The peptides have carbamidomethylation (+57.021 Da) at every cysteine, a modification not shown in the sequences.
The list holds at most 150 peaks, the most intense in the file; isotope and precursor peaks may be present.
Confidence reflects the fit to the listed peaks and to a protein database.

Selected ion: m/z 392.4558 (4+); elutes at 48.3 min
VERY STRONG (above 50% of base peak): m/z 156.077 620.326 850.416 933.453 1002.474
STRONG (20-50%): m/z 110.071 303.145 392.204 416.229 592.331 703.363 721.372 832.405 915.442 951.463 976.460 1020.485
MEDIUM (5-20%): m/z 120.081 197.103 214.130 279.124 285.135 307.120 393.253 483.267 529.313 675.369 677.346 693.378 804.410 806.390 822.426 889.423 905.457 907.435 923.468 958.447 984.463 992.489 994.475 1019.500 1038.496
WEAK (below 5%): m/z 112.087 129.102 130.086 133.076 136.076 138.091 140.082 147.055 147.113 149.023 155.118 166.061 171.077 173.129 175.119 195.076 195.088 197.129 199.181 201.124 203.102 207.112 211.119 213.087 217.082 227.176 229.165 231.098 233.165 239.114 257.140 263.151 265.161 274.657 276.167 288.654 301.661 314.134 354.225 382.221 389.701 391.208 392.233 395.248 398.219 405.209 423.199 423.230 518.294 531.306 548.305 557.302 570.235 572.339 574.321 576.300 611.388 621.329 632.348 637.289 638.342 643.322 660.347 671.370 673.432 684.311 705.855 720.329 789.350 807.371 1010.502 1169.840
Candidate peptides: {"GRPATHTETSILFH": "confident"}
PTMs: none | Elemental formula: C69H107N21O21 | Monoisotopic mass: 1565.7950 Da | Intensity explained: 68% | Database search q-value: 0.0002 | Neutral mass: 1565.794 Da | Termini: one end was not made by the enzyme
Annotation: 110.071: Imm-H, 112.087: Imm-R-NH3, 120.081: Imm-F, 156.077: y1, 173.129: SI-CO internal, 197.103: b2-NH3, 199.181: IL-CO internal, 201.124: SI internal, 203.102: TE-CO internal, 211.119: TH-CO internal, 213.087: TE-H2O internal, 214.130: b2, 227.176: IL internal, 231.098: TE internal, 239.114: TH internal, 265.161: y4^2+, 285.135: y2-H2O, 301.661: b6-H2O^2+, 303.145: y2, 354.225: a4, 382.221: b4, 398.219: y3-H2O, 416.229: y3, 483.267: b5, 529.313: y4, 592.331: a6, 620.326: b6, 621.329: b6 isotope, 637.289: PATHTE internal, 677.346: y12^2+, 693.378: a7, 703.363: b7-H2O, 721.372: b7, 822.426: a8, 832.405: b8-H2O, 850.416: b8, 923.468: a9, 933.453: b9-H2O, 951.463: b9, 1010.502: a10, 1020.485: b10-H2O, 1038.496: b10

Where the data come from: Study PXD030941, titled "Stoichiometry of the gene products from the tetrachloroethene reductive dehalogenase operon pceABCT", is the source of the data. Proteins were cut into peptides with trypsin. These spectra were measured on Orbitrap Exploris 480.